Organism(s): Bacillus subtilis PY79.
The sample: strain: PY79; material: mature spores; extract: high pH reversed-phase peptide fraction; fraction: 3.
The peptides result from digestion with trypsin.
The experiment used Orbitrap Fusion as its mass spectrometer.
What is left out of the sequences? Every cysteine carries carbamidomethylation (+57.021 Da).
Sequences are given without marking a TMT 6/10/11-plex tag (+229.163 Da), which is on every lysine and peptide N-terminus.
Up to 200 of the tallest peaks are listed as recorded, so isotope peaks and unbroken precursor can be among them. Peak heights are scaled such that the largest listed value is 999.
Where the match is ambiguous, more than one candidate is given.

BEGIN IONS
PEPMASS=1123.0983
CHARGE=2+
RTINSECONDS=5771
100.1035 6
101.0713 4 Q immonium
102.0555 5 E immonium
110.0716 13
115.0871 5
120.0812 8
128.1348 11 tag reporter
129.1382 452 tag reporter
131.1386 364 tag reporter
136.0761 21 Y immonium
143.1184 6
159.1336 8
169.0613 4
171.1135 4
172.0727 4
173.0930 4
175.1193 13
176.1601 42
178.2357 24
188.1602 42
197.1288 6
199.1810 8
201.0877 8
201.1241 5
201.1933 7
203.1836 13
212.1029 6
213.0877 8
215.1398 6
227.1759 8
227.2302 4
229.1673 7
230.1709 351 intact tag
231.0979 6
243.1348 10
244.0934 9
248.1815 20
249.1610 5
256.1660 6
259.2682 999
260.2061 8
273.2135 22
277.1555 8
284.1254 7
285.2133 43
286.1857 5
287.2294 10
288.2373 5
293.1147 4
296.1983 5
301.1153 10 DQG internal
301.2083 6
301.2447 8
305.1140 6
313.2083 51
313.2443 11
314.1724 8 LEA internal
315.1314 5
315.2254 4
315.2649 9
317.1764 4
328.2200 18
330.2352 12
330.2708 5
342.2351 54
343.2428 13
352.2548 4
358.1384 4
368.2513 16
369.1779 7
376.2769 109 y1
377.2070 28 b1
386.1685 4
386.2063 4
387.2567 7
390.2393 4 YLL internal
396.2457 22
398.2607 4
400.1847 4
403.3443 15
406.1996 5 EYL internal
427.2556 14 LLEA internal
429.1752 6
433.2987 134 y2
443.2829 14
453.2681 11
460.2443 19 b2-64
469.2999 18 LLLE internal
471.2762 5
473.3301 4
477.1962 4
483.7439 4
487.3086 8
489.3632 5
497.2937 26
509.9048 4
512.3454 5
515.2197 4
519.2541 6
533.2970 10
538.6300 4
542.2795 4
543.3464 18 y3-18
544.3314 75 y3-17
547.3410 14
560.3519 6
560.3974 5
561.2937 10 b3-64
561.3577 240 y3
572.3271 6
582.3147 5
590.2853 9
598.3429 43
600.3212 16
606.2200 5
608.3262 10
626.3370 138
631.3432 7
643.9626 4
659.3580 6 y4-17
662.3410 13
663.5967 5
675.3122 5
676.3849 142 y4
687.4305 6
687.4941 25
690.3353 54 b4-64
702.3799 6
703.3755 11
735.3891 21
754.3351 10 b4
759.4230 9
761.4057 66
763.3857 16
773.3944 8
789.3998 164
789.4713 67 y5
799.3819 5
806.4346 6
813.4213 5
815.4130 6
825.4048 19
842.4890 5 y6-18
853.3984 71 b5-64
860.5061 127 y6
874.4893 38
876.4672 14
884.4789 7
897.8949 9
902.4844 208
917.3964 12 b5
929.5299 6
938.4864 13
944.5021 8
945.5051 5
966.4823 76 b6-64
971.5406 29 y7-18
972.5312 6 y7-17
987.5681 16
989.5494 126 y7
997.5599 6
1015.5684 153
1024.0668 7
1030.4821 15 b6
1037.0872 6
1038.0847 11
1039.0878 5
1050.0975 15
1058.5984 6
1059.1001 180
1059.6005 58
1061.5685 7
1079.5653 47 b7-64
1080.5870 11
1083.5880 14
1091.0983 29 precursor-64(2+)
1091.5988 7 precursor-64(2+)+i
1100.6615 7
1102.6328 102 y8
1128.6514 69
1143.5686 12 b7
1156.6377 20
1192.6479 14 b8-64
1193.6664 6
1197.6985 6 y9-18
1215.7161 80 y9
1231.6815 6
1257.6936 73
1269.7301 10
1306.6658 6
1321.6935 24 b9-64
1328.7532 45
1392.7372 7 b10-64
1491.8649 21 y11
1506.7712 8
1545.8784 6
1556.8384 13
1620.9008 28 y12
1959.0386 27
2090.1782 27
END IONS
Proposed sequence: M(+15.99)M(+15.99)TEYLLLEAIDQGK
Estimated confidence: secure, 99%
Monoisotopic mass: 2244.1787 Da
Precursor mass error: +1.5 ppm
Explained intensity: 45%
From protein: D-alanyl-D-alanine carboxypeptidase DacA (dacA, P08750)
Residues: 71-85
Organism: Bacillus subtilis
Residues the ladder does not order: M2-T3